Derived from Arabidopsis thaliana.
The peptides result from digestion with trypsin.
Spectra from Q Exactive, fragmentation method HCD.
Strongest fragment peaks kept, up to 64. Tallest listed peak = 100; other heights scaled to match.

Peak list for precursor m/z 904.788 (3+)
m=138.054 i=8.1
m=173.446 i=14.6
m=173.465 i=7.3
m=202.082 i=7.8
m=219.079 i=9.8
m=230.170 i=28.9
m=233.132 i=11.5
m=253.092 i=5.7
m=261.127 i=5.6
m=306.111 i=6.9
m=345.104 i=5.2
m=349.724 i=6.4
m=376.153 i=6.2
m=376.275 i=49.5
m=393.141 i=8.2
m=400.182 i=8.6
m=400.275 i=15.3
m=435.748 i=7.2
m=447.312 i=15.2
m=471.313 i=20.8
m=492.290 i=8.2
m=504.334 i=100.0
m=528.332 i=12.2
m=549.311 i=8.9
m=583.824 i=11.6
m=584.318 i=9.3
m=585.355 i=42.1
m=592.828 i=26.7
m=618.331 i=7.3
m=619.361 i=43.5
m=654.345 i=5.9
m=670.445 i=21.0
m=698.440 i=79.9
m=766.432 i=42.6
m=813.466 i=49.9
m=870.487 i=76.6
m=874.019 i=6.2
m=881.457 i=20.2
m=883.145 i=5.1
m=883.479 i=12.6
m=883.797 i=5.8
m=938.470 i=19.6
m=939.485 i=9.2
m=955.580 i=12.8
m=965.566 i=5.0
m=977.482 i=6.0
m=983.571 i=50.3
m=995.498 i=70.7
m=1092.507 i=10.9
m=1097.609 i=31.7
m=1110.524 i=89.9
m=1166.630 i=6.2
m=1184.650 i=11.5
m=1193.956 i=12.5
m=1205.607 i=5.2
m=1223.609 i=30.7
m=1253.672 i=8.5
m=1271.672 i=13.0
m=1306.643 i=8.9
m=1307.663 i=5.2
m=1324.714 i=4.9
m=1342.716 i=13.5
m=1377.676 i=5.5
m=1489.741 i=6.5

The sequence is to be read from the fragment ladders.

Precursor (3+) at m/z 904.788: neutral mass 2711.342 Da.

The y-ion series, read from the C-terminus, with a start of 19.018 (water plus a proton):
y1 376.275: +357.257 = K(+229.16)
y2 447.312: +71.037 = A
y3 504.334: +57.022 = G
y4 619.361: +115.027 = D
y5 766.432: +147.071 = F
y6 881.457: +115.025 = D
y7 938.470: +57.013 = G
y8 995.498: +57.028 = G
y9 1110.524: +115.026 = D
y10 1223.609: +113.085 = L/I
From the end of the y ladder to the whole peptide (MH+): 1488.74 = a gap that this step does not resolve

b ladder as read from the N-terminus, with a proton (1.007) as the base:
b2 400.275: +399.268 = perhaps A + V, or G + L/I, after taking off the terminal +229.16 (order unknown)
b3 471.313: +71.038 = A
b4 528.332: +57.019 = G
b5 585.355: +57.023 = G
b6 698.440: +113.085 = L/I
b7 813.466: +115.026 = a gap consistent with D
b8 870.487: +57.021 = G
b9 983.571: +113.084 = L/I
b10 1097.609: +114.038 = N
b11 1184.650: +87.041 = S
b12 1271.672: +87.022 = S
b13 1342.716: +71.044 = A
b14 1489.741: +147.025 = M(+15.99)

Combined: (399.268 Da)AGGL(115.026 Da)GLNSSAM(+15.99)LDGGDFDGAK(+229.16). These steps give only the mass of each gap. Leu and Ile weigh the same, so both are written L.

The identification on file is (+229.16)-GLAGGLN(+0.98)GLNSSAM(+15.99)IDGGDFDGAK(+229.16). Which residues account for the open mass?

399.268 Da is (+229.16)-GL, whose residues add up to 399.268.
115.026 Da is N(+0.98), whose residues add up to 115.027.
Calculated mass 2711.348 Da; observed 2711.342 Da.

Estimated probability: 99%
Peak labels: int NS 202.082, int AM(+15.99) 219.079, cleaved tag 230.170, int M(+15.99)I-28 233.132, int M(+15.99)I 261.127, int SAM(+15.99) 306.111, int DGGD 345.104, int M(+15.99)ID 376.153, y1 376.275, int SSAM(+15.99) 393.141, int N(+0.98)GLN 400.182, b2 400.275, y2 447.312, b3 471.313, y3 504.334, b4 528.332, b5 585.355, y4 619.361, a6 670.445, b6 698.440, y5 766.432, b7 813.466, b8 870.487, y6 881.457, y7 938.470, a9 955.580, b9-18 965.566, y8-18 977.482, b9 983.571, y8 995.498, y9-18 1092.507, b10 1097.609, y9 1110.524, b11-18 1166.630, b11 1184.650, y10-18 1205.607, y10 1223.609, b12-18 1253.672, b12 1271.672, y11-64 1306.643, b13-18 1324.714, b13 1342.716, y12-64 1377.676, b14 1489.741